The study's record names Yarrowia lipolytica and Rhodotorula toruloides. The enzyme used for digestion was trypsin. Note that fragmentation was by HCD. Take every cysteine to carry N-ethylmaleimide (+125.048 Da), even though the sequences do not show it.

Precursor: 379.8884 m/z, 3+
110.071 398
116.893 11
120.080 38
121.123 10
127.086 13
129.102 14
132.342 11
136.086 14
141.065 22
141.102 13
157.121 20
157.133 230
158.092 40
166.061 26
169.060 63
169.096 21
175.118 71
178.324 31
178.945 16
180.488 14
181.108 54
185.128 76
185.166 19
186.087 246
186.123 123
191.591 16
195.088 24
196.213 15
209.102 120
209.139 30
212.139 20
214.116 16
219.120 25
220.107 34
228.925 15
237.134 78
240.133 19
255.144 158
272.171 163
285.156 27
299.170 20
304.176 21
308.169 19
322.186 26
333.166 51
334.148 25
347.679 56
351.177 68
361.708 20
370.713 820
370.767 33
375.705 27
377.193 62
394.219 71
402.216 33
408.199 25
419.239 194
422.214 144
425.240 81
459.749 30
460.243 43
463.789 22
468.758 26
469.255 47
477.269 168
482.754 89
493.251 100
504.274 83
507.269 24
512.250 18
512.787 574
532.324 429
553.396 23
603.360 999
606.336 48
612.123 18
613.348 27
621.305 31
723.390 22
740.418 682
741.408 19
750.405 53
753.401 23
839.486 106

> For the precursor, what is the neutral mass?
Result 1136.643 Da; calc: (m/z − 1.00728) × 3.

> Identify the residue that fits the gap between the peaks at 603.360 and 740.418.
The two peaks differ by 137.058; this matches histidine (H), residue mass 137.059.

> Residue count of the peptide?
Length: 10 residues.

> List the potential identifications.
LANVHALFPR
Conf.: secure

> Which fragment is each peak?
110.071 [immonium H], 120.080 [immonium F], 157.133 [a2], 158.092 [y1-NH3], 175.118 [y1], 181.108 [int HA-CO], 185.128 [b2], 186.087 [int AN], 209.102 [int HA], 209.139 [int VH-CO], 237.134 [int VH], 255.144 [y2-NH3], 272.171 [y2], 285.156 [int ANV], 299.170 [b3], 308.169 [int VHA], 322.186 [int HAL], 351.177 [int NVH], 370.713 [y6^2], 402.216 [y3-NH3], 419.239 [y3], 422.214 [int ANVH], 468.758 [y8-NH3^2], 469.255 [int HALF], 477.269 [y8^2], 504.274 [y9-NH3^2], 512.787 [y9^2], 532.324 [y4], 603.360 [y5], 606.336 [b6], 723.390 [y6-NH3], 740.418 [y6], 839.486 [y7]

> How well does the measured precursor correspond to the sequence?
theoretical_mz=379.8891; error=-1.8 ppm.